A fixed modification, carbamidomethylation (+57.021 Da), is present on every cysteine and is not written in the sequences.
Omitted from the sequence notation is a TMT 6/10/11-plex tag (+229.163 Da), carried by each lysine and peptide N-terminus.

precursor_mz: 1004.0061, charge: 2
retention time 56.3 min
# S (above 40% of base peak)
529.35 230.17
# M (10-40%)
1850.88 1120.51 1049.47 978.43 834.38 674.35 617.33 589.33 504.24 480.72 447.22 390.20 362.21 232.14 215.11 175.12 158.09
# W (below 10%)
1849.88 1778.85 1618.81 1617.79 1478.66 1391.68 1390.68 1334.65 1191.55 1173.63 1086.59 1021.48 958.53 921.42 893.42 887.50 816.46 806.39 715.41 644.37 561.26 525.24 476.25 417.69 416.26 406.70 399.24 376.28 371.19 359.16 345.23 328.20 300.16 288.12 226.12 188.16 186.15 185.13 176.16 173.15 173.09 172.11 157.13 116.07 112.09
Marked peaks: 175.12 is y1, 232.14 is y2, 345.23 is y3, 416.26 is y4, 529.35 is y5, 644.37 is y6, 715.41 is y7, 816.46 is y8, 887.50 is y9, 958.53 is y10, 1086.59 is y12, 1173.63 is y13, 1390.68 is y15, 1617.79 is y18, 390.20 is b1, 447.22 is b2, 504.24 is b3, 617.33 is b4, 674.35 is b5, 834.38 is b6, 921.42 is b7, 978.43 is b8, 1049.47 is b9, 1120.51 is b10, 1191.55 is b11, 1478.66 is b14, 158.09 is y1-NH3, 215.11 is y2-NH3, 328.20 is y3-NH3, 399.24 is y4-NH3, 362.21 is a1, 476.25 is a3, 589.33 is a4, 806.39 is a6, 893.42 is a7, 1021.48 is a9, 157.13 is int(LA-CO), 173.09 is int(AT), 185.13 is int(LA), 288.12 is int(TAD), 300.16 is int(ADL), 359.16 is int(ATAD), 371.19 is int(ADLA), 112.09 is imm(R-NH3), 230.17 is cleaved tag, 1391.68 is y15 isotope
Candidate peptides: {"CGGLGCSGAAATADLALGR": 0.99}
Modifications: only the fixed ones; Molecular formula: C78[13C]4H140N25[15N]O28S2; Bonds covered: 18 of 18; From protein: Laminin subunit beta-2 (Lamb2, Q61292); Precursor neutral mass: 2005.998 Da

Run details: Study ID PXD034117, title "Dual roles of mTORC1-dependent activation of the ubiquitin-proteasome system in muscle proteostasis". organism=Mus musculus. Experimental condition: material: skeletal muscle. The proteins underwent trypsin digestion. Instrument = Q Exactive HF.